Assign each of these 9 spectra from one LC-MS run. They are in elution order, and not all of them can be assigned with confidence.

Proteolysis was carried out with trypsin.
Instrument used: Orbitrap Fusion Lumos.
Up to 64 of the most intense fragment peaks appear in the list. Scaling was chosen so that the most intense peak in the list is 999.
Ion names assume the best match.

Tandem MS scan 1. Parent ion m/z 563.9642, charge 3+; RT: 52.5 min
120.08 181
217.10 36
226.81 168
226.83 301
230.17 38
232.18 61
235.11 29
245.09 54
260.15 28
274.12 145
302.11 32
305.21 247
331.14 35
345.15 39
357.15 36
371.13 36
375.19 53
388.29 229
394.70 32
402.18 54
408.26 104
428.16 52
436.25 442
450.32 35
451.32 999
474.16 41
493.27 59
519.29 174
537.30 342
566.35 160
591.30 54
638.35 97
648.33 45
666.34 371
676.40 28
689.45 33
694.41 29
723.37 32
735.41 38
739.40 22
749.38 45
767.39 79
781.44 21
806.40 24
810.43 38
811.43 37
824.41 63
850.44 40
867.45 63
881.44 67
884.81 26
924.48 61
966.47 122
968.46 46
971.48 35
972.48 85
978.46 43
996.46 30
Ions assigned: no ion series assigned
Best candidate: no confident match

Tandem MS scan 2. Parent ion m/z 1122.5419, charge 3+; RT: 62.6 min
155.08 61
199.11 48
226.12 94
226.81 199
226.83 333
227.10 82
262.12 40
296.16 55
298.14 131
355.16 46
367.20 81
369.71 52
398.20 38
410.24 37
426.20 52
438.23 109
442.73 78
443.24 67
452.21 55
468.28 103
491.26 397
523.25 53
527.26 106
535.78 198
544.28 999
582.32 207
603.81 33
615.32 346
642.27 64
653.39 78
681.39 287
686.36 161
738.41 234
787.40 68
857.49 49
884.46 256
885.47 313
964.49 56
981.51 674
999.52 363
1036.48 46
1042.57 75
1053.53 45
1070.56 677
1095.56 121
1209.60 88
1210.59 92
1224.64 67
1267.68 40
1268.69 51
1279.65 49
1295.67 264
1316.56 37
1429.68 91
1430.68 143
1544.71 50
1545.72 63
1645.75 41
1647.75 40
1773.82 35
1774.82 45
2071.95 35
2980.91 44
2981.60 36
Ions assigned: 155.08 is internal PG, 199.11 is internal PT, 226.12 is internal APG, 227.10 is internal PE, 262.12 is internal FN, 296.16 is internal PPT, 298.14 is internal APE, 355.16 is internal GAPE, 367.20 is internal PPTA, 426.20 is internal PEAGA, 438.23 is internal PPTAA, 442.73 is y9++, 452.21 is internal PGAPE, 468.28 is b1+, 491.26 is y10++, 523.25 is internal PGAPEA, 527.26 is y5-NH3+, 544.28 is y5+, 582.32 is b2+, 615.32 is y6+, 653.39 is a3+, 681.39 is b3+, 686.36 is y7+, 738.41 is b4+, 787.40 is y8+, 857.49 is a5+, 884.46 is y9+, 885.47 is b5+, 964.49 is y10-NH3+, 981.51 is y10+, 999.52 is b6+, 1042.57 is a7+, 1053.53 is b7-NH3+, 1070.56 is b7+, 1095.56 is y11+, 1209.60 is y12+, 1224.64 is b9+, 1267.68 is a10+, 1268.69 is a10+ isotope, 1295.67 is b10+, 1429.68 is y14+, 1430.68 is y14+ isotope, 1544.71 is y15+, 1545.72 is y15+ isotope, 1645.75 is y16+, 1773.82 is y18+, 1774.82 is y18+ isotope
Best candidate: [+304.2071]-YNVGFNAPGAPEAGATN[+0.9840]GYNNPPTAAPGNTR, 90%; [+304.2071]-YNVGFNAPGAPEAGATNGYN[+0.9840]NPPTAAPGNTR, 5%
The peaks do not settle the modification site.

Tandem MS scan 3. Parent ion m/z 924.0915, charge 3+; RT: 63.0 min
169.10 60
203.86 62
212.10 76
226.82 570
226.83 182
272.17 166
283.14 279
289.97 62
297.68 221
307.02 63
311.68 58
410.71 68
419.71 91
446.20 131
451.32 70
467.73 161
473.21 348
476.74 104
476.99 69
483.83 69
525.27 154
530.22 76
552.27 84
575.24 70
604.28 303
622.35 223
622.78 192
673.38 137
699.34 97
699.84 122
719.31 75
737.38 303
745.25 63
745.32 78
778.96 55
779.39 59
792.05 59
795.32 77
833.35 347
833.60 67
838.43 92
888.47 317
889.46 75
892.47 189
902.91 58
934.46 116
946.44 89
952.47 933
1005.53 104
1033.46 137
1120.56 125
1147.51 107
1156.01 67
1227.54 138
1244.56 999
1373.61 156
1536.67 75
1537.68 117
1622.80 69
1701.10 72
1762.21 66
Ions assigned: 169.10 is internal PA, 212.10 is internal NP, 272.17 is y2+, 283.14 is internal NPA, 446.20 is internal PANY, 473.21 is y3-NH3+, 575.24 is internal PANYE, 604.28 is y4+, 622.35 is b3+, 622.78 is y10++, 673.38 is b4-CH4SO+, 719.31 is y5+, 737.38 is b4+, 833.35 is y6+, 838.43 is b5+, 888.47 is b6-CH4SO+, 934.46 is b6-H2O+, 946.44 is y7+, 952.47 is b6+, 1033.46 is y8+, 1120.56 is b8+, 1147.51 is y9+, 1227.54 is y10-NH3+, 1244.56 is y10+, 1373.61 is y11+, 1536.67 is y12+, 1537.68 is y12+ isotope
Best candidate: [+304.2071]-M[+15.9949]GIDTNPANYEPNSINDNW[+31.9898]PR, 90%

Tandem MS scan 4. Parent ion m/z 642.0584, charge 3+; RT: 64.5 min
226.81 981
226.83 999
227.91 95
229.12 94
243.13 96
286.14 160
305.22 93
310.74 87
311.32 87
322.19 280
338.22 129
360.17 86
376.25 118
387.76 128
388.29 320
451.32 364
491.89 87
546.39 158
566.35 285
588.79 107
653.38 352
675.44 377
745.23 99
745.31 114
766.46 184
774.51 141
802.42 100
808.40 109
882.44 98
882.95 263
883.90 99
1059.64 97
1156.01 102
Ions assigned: 286.14 is internal VGE, 305.22 is tag ion, 338.22 is b3++, 387.76 is b4++, 451.32 is y1+, 546.39 is b2+, 566.35 is y2+, 653.38 is y3+, 675.44 is b3+, 766.46 is y4+, 774.51 is b4+, 1059.64 is b7+
Best candidate: K[+304.2071]IEVVGEVISDK[+304.2071], 90%; [+304.2071]-KIEVVGEVISDK[+304.2071], 10%
The peaks do not settle the modification site.

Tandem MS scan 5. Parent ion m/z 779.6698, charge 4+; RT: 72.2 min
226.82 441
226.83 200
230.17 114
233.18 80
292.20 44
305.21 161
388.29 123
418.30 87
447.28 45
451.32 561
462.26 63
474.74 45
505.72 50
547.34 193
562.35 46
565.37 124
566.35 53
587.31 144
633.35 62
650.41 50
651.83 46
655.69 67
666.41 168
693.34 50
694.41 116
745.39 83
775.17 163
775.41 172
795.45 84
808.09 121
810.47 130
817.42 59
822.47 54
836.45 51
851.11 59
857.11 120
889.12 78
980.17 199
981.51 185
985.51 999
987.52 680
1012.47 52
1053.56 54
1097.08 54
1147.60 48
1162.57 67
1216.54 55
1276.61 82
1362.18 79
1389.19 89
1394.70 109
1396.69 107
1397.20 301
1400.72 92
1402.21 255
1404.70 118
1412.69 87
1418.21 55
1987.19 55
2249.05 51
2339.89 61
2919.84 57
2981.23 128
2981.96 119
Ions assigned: 305.21 is tag ion, 418.30 is b1+, 451.32 is y1+, 547.34 is b2+, 565.37 is y2+, 651.83 is y9++, 666.41 is y3+, 694.41 is b3+, 775.17 is p-H2O++++, 775.41 is p-NH3++++, 795.45 is y4+, 808.09 is y16+++, 822.47 is b4+, 857.11 is y17+++, 981.51 is y6+, 1053.56 is y13++, 1097.08 is y14++, 1147.60 is y15++
Best candidate: [+304.2071]-LEFQTSEEK[+304.2071]LEIGGEETNK[+304.2071] with a sodium ion in place of a proton (+21.982 Da); the site is not settled, 90%

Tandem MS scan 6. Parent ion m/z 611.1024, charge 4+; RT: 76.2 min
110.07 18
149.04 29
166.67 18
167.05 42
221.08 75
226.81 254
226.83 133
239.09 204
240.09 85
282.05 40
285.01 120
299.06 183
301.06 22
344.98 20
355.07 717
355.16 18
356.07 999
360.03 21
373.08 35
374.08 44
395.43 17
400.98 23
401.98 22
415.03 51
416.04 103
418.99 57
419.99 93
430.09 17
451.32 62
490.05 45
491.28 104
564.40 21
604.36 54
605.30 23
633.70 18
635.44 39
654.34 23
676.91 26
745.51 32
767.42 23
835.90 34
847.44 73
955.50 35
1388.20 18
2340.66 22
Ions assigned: 110.07 is imm(H), 451.32 is y1+, 491.28 is b2+, 564.40 is y2+, 604.36 is b3+, 635.44 is y3+, 676.91 is y9++, 847.44 is b5+
Best candidate: [+304.2071]-GQ[+0.9840]IQDIEPEQIHLAIK[+304.2071], 90%

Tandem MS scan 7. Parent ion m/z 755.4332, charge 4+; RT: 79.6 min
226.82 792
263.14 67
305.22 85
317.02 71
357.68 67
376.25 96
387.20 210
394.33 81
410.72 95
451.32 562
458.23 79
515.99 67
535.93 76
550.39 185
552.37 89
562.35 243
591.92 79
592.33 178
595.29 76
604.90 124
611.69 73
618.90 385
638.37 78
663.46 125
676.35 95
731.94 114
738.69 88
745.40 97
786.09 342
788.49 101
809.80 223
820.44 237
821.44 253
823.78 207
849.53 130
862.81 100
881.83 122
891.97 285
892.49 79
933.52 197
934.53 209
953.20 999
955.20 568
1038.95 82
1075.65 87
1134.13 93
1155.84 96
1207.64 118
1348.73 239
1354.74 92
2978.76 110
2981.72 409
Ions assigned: 305.22 is tag ion, 376.25 is b1+, 451.32 is y1+, 550.39 is y2+, 562.35 is b5++, 592.33 is b3+, 618.90 is b6++, 663.46 is y3+, 731.94 is b8++, 788.49 is b9++, 809.80 is y17+++, 849.53 is y5+, 881.83 is y19+++, 891.97 is y14++
Best candidate: [+304.2071]-ATDVK[+304.2071]LPELGEGVTEGELVK[+304.2071], carrying a sodium ion in place of a proton (+21.982 Da) at an undetermined site, 90%

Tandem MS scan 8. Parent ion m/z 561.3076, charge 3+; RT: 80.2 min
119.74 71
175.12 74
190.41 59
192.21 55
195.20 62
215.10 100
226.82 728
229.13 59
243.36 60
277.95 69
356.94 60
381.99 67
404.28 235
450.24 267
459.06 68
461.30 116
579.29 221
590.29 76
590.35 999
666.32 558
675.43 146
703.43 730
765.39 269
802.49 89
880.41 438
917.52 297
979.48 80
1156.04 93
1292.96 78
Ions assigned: 175.12 is y1+, 215.10 is internal VN[+0.9840], 229.13 is y2-NH3+, 404.28 is b1+, 450.24 is y4+, 461.30 is b2+, 579.29 is y5+, 590.35 is b3+, 666.32 is y6+, 675.43 is a4+, 703.43 is b4+, 765.39 is y7+, 802.49 is b5+, 880.41 is y8+, 917.52 is b6+, 979.48 is y9+
Best candidate: [+304.2071]-VGELVN[+0.9840]VSEGFAR, 99%

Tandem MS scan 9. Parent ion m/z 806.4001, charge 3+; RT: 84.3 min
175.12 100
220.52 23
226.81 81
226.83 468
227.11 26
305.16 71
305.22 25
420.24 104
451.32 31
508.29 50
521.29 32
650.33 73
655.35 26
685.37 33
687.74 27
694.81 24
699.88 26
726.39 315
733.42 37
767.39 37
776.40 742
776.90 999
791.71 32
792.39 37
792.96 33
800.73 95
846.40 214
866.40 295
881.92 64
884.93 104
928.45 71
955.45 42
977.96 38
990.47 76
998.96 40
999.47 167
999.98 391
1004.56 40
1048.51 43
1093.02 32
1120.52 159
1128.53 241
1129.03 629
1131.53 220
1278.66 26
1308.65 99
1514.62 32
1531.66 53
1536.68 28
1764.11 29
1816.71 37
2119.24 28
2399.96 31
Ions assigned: 175.12 is y1+, 305.16 is y2-NH3+, 420.24 is b1+, 508.29 is y4+, 521.29 is b2+, 650.33 is b3+, 655.35 is y5+, 726.39 is y6+, 767.39 is y14-H2O++, 776.40 is y14++, 776.90 is y14++ isotope, 800.73 is p-NH3+++, 846.40 is b13++, 866.40 is b5+, 881.92 is b14++, 928.45 is y8+, 955.45 is b15++, 998.96 is b16++, 999.47 is y18++, 999.98 is y18++ isotope, 1048.51 is b17++, 1308.65 is y12+
Best candidate: [+304.2071]-DTETDSRLD[-18.0106]GLSDAFSVFR, 75%; [+304.2071]-DTETDS[-18.0106]RLDGLSDAFSVFR, 5%
The peaks do not settle the modification site.